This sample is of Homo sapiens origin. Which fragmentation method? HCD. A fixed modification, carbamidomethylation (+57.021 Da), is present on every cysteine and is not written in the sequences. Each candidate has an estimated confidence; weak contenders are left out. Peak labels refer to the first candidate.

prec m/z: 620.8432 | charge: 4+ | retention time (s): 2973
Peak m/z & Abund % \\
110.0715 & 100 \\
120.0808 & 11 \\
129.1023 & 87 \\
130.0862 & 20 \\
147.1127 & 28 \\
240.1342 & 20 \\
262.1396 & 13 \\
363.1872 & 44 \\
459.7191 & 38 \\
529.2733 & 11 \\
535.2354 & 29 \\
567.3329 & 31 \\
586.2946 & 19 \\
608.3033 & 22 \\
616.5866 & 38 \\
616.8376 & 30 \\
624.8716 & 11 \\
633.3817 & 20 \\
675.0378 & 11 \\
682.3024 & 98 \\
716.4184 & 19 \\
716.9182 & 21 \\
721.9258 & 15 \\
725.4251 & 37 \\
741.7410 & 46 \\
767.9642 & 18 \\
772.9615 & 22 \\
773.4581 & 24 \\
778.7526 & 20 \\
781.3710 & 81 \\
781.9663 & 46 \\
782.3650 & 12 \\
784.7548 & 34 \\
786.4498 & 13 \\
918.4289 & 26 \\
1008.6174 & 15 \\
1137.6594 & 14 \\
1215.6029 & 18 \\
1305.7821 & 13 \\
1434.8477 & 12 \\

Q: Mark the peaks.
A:
| m/z | ion |
|---|---|
| 110.0715 | imm H |
| 120.0808 | imm F |
| 129.1023 | y1-H2O |
| 130.0862 | y1-NH3 |
| 147.1127 | y1 |
| 240.1342 | b2-H2O |
| 262.1396 | y2 |
| 363.1872 | y3 |
| 459.7191 | y8²⁺ |
| 535.2354 | y5 |
| 567.3329 | b15³⁺ |
| 608.3033 | y11²⁺ |
| 616.5866 | prec-NH3⁴⁺ |
| 616.8376 | prec-NH3⁴⁺ iso1 |
| 624.8716 | b11-NH3²⁺ |
| 633.3817 | b11²⁺ |
| 675.0378 | y18³⁺ |
| 682.3024 | y6 |
| 716.4184 | b13-H2O²⁺ |
| 716.9182 | b13-NH3²⁺ |
| 725.4251 | b13²⁺ |
| 741.7410 | y20³⁺ |
| 772.9615 | b14-H2O²⁺ |
| 773.4581 | b14-NH3²⁺ |
| 778.7526 | b21³⁺ |
| 781.3710 | y7 |
| 781.9663 | b14²⁺ |
| 784.7548 | y21³⁺ |
| 918.4289 | y8 |
| 1215.6029 | y11 |

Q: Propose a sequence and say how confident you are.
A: KESILQRPLSLPSLHVFGDTDK
Conf.: 0.99

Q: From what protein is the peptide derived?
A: Esterase OVCA2 (OVCA2, Q8WZ82), residues 159 to 180.